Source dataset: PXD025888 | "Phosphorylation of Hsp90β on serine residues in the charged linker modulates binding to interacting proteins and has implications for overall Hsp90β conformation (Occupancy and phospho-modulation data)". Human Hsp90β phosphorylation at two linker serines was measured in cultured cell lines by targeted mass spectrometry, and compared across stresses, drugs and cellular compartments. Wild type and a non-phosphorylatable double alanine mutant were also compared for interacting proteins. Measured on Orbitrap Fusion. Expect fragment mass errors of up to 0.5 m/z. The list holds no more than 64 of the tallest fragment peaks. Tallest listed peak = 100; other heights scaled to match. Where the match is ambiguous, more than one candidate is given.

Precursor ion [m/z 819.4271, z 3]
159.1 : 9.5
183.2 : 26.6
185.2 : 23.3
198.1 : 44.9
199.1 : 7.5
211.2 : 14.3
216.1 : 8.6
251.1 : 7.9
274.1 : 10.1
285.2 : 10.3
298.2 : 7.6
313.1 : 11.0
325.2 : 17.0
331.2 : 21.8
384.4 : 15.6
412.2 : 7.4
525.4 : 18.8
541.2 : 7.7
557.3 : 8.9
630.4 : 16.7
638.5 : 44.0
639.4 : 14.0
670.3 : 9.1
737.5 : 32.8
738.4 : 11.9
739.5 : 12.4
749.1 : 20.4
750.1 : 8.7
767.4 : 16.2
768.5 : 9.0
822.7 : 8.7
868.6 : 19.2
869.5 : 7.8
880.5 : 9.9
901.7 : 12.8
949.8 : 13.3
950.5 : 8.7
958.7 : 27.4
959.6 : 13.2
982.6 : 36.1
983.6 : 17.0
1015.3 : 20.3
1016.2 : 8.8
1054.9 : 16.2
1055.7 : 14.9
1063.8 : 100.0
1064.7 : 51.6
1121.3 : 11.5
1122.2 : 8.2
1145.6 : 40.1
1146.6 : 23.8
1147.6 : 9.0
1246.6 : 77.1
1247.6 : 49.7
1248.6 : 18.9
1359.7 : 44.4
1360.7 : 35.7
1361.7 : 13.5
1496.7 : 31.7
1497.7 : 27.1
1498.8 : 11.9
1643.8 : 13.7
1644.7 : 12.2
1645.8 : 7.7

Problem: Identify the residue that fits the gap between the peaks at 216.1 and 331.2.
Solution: Delta = 115.1; match: aspartate (D) (residue mass 115.0).

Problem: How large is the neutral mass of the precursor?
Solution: Neutral mass: 2455.259 Da; formula: (m/z − 1.00728) × 3.

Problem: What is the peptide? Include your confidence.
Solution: {"GSADPLNSAFHLTYNMVLNLLR(+10)": 0.99}

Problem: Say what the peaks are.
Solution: y18^2 = 1063.8, y10 = 1246.6, y10 M+1 = 1247.6, b3-H2O = 198.1, y11 = 1359.7, y5 = 638.5, y9 = 1145.6, y8 = 982.6, y11 M+1 = 1360.7, y6 = 737.5, y12 = 1496.7, y16^2 = 958.7, y12 M+1 = 1497.7, y9 M+1 = 1146.6, y1 = 185.2, b4 = 331.2, y12^2 = 749.1, y17^2 = 1015.3, y7 = 868.6, y4 = 525.4, y8 M+1 = 983.6, y5 M+1 = 639.4, y13 = 1643.8, y15^2 = 901.7, y13 M+1 = 1644.7, y6 M+1 = 738.4, y19^2 = 1121.3, b4-H2O = 313.1, y13^2 = 822.7, b3 = 216.1, y7 M+1 = 869.5, b6 = 541.2, y2 = 298.2

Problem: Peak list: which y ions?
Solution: y1, y2, y4, y5, y6, y7, y8, y9, y10, y11, y12, y13, y15, y16, y17, y18 and y19.

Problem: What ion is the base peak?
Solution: The signal at m/z 1063.8 is annotated y18^2: the last 18 residues (PLNSAFHLTYNMVLNLLR), charge 2+.

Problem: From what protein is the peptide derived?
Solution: Exosome RNA helicase MTR4 (MTREX, P42285), residues 554 to 575.

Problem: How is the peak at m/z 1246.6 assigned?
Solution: The peak at m/z 1246.6 comes from y10, that is, the last 10 residues (TYNMVLNLLR), charge 1+.